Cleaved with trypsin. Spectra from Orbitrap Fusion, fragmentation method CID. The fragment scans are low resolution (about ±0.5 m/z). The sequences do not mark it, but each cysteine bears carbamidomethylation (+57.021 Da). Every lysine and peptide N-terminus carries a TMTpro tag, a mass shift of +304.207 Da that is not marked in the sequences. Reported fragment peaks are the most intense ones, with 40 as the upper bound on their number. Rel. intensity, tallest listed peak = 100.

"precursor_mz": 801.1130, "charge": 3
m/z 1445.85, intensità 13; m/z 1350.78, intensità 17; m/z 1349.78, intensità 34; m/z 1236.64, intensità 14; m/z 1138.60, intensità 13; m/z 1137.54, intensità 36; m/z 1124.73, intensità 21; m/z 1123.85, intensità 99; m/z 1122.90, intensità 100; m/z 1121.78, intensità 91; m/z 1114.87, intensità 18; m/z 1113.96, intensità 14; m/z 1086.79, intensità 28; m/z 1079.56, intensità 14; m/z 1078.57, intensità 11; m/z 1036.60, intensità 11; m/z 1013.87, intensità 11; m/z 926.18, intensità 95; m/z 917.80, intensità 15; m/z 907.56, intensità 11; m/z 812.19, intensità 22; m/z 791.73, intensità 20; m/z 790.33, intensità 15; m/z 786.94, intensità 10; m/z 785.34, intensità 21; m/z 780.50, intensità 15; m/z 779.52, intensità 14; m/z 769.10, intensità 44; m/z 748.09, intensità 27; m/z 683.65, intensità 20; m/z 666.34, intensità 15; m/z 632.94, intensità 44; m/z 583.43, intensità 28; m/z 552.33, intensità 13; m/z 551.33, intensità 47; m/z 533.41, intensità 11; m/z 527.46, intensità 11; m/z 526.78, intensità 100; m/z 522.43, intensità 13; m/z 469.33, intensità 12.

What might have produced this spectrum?
AKEDIVTEQIDFSAAR, very high, 99%

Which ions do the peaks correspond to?
469.33 -> b3++, 526.78 -> b4++, 551.33 -> y5+, 552.33 -> y5+ 13C, 583.43 -> b5++, 632.94 -> b6++, 666.34 -> y6+, 683.65 -> b7++, 748.09 -> b8++, 779.52 -> y7+, 780.50 -> a2+, 812.19 -> b9++, 907.56 -> y8+, 926.18 -> b11++, 1013.87 -> y15++, 1036.60 -> y9+, 1078.57 -> b14++, 1113.96 -> b15++, 1137.54 -> y10+, 1138.60 -> y10+ 13C, 1236.64 -> y11+, 1349.78 -> y12+, 1350.78 -> y12+ 13C